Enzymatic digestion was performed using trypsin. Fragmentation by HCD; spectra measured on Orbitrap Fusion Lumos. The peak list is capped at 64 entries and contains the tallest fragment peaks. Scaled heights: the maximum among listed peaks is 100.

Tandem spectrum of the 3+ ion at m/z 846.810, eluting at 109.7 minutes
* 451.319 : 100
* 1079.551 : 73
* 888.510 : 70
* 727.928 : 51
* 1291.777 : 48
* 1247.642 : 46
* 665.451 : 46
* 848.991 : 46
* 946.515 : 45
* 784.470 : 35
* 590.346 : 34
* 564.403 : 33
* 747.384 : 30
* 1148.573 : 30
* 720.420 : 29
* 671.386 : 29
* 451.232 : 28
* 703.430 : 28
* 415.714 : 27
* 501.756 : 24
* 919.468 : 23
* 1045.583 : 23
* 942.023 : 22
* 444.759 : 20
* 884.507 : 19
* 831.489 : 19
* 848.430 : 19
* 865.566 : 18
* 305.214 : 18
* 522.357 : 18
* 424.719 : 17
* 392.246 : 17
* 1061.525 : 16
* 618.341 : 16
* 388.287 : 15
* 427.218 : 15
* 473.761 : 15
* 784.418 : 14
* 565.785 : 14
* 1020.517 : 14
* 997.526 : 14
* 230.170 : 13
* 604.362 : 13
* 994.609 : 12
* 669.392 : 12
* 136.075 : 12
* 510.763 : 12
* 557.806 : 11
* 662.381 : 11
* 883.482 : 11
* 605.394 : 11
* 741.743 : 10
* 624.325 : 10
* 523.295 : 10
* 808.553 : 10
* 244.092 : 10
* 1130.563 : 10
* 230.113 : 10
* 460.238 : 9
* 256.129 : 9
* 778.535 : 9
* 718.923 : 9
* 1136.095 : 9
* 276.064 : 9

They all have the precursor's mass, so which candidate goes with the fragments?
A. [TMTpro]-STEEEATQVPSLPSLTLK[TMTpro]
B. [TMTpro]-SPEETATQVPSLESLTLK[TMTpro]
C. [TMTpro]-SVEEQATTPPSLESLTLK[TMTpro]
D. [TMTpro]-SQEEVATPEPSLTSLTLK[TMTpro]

B = [TMTpro]-SPEETATQVPSLESLTLK[TMTpro]. Matched b and y ions by option: 6 for A, 15 for B, 10 for C and 7 for D.

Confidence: 99%
Peak identities:
y1 451.319
y9 1291.777
b9 1247.642
y3 665.451
a3 590.346
y2 564.403
b4 747.384
b8 1148.573
b6 919.468
b5 848.430
y5 865.566
intact tag 305.214
b1 392.246
b3 618.341
internal-PSLE 427.218
b7 1020.517
y6 994.609
b8-H2O 1130.563
y4 778.535